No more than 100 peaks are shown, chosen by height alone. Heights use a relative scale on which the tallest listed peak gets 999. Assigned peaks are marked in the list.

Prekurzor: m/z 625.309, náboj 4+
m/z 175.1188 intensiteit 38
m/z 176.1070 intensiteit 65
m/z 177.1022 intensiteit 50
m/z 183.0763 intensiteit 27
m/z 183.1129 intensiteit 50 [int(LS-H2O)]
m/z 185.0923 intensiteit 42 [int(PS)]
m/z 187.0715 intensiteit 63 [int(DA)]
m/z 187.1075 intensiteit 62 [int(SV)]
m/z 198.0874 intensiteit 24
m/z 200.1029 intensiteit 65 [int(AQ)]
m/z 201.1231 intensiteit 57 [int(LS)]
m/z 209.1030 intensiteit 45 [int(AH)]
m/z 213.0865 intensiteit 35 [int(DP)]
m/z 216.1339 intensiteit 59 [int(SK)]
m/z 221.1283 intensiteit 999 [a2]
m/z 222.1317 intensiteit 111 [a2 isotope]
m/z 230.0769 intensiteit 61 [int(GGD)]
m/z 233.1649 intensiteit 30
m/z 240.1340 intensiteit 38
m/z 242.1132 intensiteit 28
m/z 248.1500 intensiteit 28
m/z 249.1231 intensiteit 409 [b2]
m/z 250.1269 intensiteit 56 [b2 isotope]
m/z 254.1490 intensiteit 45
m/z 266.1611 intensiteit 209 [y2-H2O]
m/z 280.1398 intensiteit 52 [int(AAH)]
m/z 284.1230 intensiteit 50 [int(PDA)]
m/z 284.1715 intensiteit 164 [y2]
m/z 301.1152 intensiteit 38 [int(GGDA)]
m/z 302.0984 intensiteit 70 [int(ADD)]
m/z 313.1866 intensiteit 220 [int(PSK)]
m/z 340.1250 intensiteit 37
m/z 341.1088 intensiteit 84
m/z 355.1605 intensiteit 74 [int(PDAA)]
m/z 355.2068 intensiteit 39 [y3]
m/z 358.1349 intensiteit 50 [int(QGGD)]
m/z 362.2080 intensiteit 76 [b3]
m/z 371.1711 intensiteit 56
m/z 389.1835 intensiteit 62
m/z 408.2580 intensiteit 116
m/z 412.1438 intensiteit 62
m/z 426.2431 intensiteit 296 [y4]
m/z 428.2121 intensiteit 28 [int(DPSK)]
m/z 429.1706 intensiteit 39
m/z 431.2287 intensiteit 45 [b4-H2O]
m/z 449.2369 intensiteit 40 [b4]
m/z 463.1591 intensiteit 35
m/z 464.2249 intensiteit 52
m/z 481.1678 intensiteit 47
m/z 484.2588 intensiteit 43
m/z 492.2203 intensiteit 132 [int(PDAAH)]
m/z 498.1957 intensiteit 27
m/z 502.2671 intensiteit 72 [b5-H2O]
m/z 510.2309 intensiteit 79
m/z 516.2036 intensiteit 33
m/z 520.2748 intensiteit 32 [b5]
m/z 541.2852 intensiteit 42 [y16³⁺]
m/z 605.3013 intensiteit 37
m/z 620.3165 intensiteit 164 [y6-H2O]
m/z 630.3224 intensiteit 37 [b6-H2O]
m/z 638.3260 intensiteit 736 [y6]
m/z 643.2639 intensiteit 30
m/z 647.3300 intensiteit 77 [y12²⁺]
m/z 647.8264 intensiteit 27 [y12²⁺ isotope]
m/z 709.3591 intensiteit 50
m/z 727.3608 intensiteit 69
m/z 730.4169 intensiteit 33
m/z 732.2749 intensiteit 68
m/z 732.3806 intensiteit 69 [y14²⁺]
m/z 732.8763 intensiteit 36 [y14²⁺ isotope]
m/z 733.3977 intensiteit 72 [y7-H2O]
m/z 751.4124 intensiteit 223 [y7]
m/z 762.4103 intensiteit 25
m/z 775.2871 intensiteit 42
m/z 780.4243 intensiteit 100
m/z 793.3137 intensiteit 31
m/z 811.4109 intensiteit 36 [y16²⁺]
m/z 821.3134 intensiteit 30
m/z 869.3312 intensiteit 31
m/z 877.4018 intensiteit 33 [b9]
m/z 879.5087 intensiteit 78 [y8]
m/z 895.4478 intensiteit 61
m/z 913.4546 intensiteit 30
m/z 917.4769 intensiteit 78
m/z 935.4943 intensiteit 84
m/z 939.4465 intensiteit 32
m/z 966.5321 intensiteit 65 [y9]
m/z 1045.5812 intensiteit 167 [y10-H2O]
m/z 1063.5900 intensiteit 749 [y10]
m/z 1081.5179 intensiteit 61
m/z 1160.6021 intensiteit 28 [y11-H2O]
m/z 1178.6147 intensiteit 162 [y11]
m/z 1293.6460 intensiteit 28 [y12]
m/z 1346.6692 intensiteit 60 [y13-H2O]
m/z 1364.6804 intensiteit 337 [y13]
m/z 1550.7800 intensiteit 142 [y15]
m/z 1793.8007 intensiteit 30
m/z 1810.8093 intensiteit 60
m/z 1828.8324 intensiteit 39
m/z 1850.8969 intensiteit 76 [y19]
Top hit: TFLSAQGGDASVADDPSKLPDAAHK
Reliability: high, 99%
Modified residues: none; Molecular formula: C107H168N30O39; Share of listed intensity explained: 77%; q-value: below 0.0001; Species: Priestia megaterium; Precursor neutral mass: 2497.207 Da

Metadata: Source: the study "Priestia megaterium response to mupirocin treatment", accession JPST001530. Sample species: Priestia megaterium NBRC 15308 = ATCC 14581. The sample was digested using trypsin. MS used: Q Exactive.